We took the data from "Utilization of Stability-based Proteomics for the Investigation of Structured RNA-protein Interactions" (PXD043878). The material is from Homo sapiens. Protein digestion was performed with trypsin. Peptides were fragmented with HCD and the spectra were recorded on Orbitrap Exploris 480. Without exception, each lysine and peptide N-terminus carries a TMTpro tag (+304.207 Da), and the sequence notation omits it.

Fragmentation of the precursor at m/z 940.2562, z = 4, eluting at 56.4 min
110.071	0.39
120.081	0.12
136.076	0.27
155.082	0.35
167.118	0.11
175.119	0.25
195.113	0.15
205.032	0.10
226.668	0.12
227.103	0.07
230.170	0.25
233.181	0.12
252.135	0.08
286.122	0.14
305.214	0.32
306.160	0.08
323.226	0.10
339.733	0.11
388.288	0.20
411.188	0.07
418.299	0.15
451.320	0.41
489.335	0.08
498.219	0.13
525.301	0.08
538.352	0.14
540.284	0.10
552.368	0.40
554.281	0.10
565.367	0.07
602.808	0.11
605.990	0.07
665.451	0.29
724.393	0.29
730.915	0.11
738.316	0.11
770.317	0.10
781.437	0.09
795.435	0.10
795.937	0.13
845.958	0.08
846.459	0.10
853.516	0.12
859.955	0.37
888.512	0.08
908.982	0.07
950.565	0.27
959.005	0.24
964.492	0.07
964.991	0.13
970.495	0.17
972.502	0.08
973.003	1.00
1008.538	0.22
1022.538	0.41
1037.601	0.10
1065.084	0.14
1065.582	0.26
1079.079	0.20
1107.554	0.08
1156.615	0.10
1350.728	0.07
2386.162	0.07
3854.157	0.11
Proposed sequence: RIPRFEEVEEEPEVIPGPPSESPGMLTK [98%]
Monoisotopic mass: 3756.9894 Da; Mass error: +1.7 ppm; Intensity explained: 55%; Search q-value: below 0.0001; From protein: U4/U6 small nuclear ribonucleoprotein Prp3 (PRPF3, O43395); Protein positions: 112-139; Neutral mass: 3756.996 Da
Fragment ions:
120.081,immonium F
155.082,internal PG
167.118,internal PP-CO
195.113,internal PP
227.103,internal EP
252.135,internal PGP
286.122,internal PGM
305.214,tag ion
411.188,internal PPSE
451.320,y1+
498.219,internal PPSES
552.368,y2+
605.990,b12+++
665.451,y3+
724.393,y11++
730.915,b9++
795.435,b10++
795.937,b10++ iso1
853.516,y5+
859.955,b11++
950.565,y6+
964.492,b13-NH3++
964.991,b13-NH3++ iso1
973.003,b13++
1022.538,b14++
1037.601,y7+
1079.079,b15++
1350.728,y10+